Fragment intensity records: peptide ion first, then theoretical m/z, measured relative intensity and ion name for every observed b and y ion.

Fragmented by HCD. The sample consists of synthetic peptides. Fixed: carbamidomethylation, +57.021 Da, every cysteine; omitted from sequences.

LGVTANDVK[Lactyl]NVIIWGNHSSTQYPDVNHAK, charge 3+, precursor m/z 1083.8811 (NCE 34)
147.113  20 <y1+>
171.113  36 <b2+>
270.181  23 <b3+>
355.209  22 <y3+>
371.229  24 <b4+>
469.252  29 <y4+>
568.320  33 <y5+>
742.350  17 <y13++>
780.400  80 <y7+>
943.463  31 <y8+>
1084.563  100 <b10+>
1140.561  20 <y20++>
1346.634  26 <y12+>
1347.667  23 <y23++>
1483.692  23 <y13+>

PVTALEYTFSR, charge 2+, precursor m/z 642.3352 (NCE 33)
175.119  4 <y1+>
197.128  25 <b2+>
262.151  2 <y2+>
298.176  15 <b3+>
369.213  10 <b4+>
409.219  3 <y3+>
482.297  2 <b5+>
510.267  6 <y4+>
611.340  1 <b6+>
673.330  23 <y5+>
802.373  30 <y6+>
915.457  30 <y7+>
986.494  29 <y8+>
1087.542  100 <y9+>
1186.610  17 <y10+>

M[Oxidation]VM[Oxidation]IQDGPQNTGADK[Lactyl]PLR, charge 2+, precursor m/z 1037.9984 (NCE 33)
175.119  31 <y1+>
247.111  45 <b2+>
385.256  62 <y3+>
394.146  94 <b3+>
507.231  18 <b4+>
585.372  99 <y4+>
634.833  3 <y11++>
635.289  7 <b5+>
700.399  15 <y5+>
750.316  4 <b6+>
771.436  7 <y6+>
828.457  36 <y7+>
929.505  28 <y8+>
1043.548  26 <y9+>
1171.607  4 <y10+>
1268.659  47 <y11+>
1325.681  100 <y12+>
1440.708  56 <y13+>
1568.766  31 <y14+>
1681.850  14 <y15+>

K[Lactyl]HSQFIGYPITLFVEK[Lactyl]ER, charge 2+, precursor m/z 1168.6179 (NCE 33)
175.119  11 <y1+>
304.162  3 <y2+>
338.182  100 <b2+>
425.214  16 <b3+>
504.278  8 <y3+>
553.273  12 <b4+>
633.320  5 <y4+>
700.341  21 <b5+>
732.389  4 <y5+>
813.425  14 <b6+>
870.447  8 <b7+>
879.457  10 <y6+>
992.541  5 <y7+>
1033.510  14 <b8+>
1068.560  4 <y17++>
1093.589  11 <y8+>
1206.673  3 <y9+>
1303.726  67 <y10+>
1466.789  13 <y11+>
1523.810  56 <y12+>
1636.895  24 <y13+>
1783.963  11 <y14+>
1912.021  4 <y15+>
1999.053  18 <y16+>

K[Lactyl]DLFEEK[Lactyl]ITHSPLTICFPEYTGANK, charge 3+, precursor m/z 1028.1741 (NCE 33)
147.113  15 <y1+>
261.156  26 <y2+>
316.150  88 <b2+>
332.193  9 <y3+>
353.176  7 <b5++>
389.214  29 <y4+>
429.234  81 <b3+>
440.214  14 <y8++>
490.262  26 <y5+>
653.325  28 <y6+>
705.345  6 <b5+>
782.368  10 <y7+>
834.388  9 <b6+>
879.421  100 <y8+>
892.459  4 <b14++>
1025.009  5 <y18++>
1026.489  28 <y9+>
1034.504  8 <b7+>
1385.695  7 <b10+>
1472.727  21 <b11+>
1697.820  6 <y15+>

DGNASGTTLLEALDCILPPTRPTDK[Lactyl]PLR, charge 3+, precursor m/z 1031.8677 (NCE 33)
173.056  8 <b2+>
175.119  21 <y1+>
287.099  33 <b3+>
288.203  3 <y2+>
358.136  16 <b4+>
385.256  8 <y3+>
445.168  7 <b5+>
502.189  4 <b6+>
585.372  100 <y4+>
603.237  4 <b7+>
626.854  4 <y10++>
675.380  75 <y11++>
731.922  9 <y12++>
788.464  7 <y13++>
898.499  4 <y7+>
1059.495  4 <b11+>
1325.218  11 <y23++>
1349.754  7 <y11+>

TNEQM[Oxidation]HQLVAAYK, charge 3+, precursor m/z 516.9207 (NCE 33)
147.113  83 <y1+>
216.098  73 <b2+>
226.629  5 <y4++>
310.176  80 <y2+>
345.140  13 <b3+>
379.150  5 <b6++>
381.213  45 <y3+>
443.180  4 <b7++>
452.250  100 <y4+>
465.264  23 <y8++>
499.722  5 <b8++>
538.781  29 <y9++>
551.319  55 <y5+>
602.811  7 <y10++>
664.403  43 <y6+>
667.332  21 <y11++>
724.354  28 <y12++>
792.461  34 <y7+>
929.520  33 <y8+>
1076.556  8 <y9+>

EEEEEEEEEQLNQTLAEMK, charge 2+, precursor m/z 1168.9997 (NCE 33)
147.113  21 <y1+>
259.092  100 <b2+>
278.153  46 <y2+>
388.135  50 <b3+>
407.196  16 <y3+>
478.233  61 <y4+>
517.178  22 <b4+>
591.317  26 <y5+>
646.220  27 <b5+>
692.365  37 <y6+>
775.263  16 <b6+>
820.423  13 <y7+>
904.305  14 <b7+>
934.466  47 <y8+>
1033.348  7 <b8+>
1047.550  38 <y9+>
1175.609  22 <y10+>
1304.651  41 <y11+>
1433.694  28 <y12+>
1562.737  24 <y13+>
1691.779  12 <y14+>

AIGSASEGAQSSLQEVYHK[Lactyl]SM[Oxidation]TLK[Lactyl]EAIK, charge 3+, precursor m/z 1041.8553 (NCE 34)
147.113  55 <y1+>
185.128  97 <b2+>
242.150  80 <b3+>
260.197  40 <y2+>
329.182  22 <b4+>
331.234  67 <y3+>
400.219  17 <b5+>
460.277  66 <y4+>
660.393  50 <y5+>
723.387  33 <y11++>
1083.062  23 <y17++>
1108.592  49 <y9+>
1126.578  72 <y18++>
1190.607  24 <y19++>
1226.125  37 <y20++>
1254.636  100 <y21++>
1308.708  55 <y10+>
1319.157  25 <y22++>
1362.673  33 <y23++>
1445.767  45 <y11+>
1470.219  57 <y26++>
1608.830  41 <y12+>